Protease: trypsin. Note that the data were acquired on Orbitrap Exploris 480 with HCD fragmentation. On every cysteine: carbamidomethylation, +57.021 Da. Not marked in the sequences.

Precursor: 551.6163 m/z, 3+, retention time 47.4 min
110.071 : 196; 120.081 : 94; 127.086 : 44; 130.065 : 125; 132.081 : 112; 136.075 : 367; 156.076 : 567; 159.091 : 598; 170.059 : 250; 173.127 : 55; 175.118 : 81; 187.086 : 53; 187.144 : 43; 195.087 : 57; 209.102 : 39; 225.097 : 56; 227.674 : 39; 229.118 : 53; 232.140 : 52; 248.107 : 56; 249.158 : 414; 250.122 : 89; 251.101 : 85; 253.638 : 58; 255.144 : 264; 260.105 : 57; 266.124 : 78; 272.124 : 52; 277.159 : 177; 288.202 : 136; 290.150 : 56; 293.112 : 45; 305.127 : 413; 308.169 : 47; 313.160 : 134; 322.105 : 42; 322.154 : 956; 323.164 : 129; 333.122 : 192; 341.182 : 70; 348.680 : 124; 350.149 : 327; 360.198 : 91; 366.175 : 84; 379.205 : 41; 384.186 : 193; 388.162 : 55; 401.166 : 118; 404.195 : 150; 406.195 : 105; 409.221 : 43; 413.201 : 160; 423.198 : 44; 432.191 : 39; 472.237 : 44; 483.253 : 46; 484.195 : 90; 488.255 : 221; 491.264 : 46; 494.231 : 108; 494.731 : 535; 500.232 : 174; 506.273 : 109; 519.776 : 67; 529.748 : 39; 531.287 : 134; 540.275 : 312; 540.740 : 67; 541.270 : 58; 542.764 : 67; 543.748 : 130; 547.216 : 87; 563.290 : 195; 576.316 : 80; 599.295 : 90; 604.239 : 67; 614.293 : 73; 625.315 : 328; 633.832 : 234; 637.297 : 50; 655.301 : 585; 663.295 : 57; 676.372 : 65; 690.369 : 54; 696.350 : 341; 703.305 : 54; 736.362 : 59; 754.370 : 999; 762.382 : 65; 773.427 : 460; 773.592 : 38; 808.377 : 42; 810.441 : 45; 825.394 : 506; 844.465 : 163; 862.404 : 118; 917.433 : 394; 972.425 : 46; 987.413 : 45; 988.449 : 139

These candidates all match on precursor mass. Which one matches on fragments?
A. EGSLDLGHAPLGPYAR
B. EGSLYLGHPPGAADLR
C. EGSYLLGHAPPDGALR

A, namely EGSLDLGHAPLGPYAR. Matched b and y ions by option: 13 for A, 4 for B and 4 for C.

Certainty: 99%
Fragment annotation: {"175.118": "y1", "409.221": "y3", "506.273": "y4", "253.638": "y4²⁺", "563.290": "y5", "676.372": "y6", "773.427": "y7", "844.465": "y8", "491.264": "y9²⁺", "519.776": "y10²⁺", "576.316": "y11²⁺", "633.832": "y12²⁺", "690.369": "y13²⁺", "625.315": "y12-NH3²⁺", "484.195": "b5-H2O", "862.404": "b9-H2O", "110.071": "immonium H", "136.075": "immonium Y"}